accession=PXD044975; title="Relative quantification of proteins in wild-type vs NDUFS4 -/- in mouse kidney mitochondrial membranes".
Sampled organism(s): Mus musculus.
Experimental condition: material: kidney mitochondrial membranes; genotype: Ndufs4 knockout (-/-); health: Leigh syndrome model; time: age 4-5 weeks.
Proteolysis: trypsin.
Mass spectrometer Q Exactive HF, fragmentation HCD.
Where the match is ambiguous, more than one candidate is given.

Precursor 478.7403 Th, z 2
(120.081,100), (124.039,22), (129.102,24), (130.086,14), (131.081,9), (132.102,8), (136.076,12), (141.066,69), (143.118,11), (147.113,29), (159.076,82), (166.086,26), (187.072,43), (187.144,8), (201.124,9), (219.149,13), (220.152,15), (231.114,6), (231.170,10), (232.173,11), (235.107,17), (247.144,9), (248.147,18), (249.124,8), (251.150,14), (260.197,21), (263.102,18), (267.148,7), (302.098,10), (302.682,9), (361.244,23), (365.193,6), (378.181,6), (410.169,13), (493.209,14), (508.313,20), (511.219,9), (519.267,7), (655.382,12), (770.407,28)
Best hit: GEDFFTLK
Confidence: almost certain
Lower-ranked matches: -
Precursor mass error: +1.0 ppm
Explained intensity: 60%
Bonds covered: 6 of 7
Source protein: UDP-glucuronosyltransferase 1-2 (Ugt1a2, P70691)
Organism: Mus musculus
Interpreted peaks:
147.113: y1+
260.197: y2+
361.244: y3+
508.313: y4+
655.382: y5+
770.407: y6+
187.072: b2+
302.098: b3+
129.102: y1-H2O+
130.086: y1-NH3+
159.076: a2+
231.114: internal-FT-H2O
235.107: internal-DF-CO
249.124: internal-FT
263.102: internal-DF
410.169: internal-DFF
511.219: internal-DFFT
120.081: Imm-F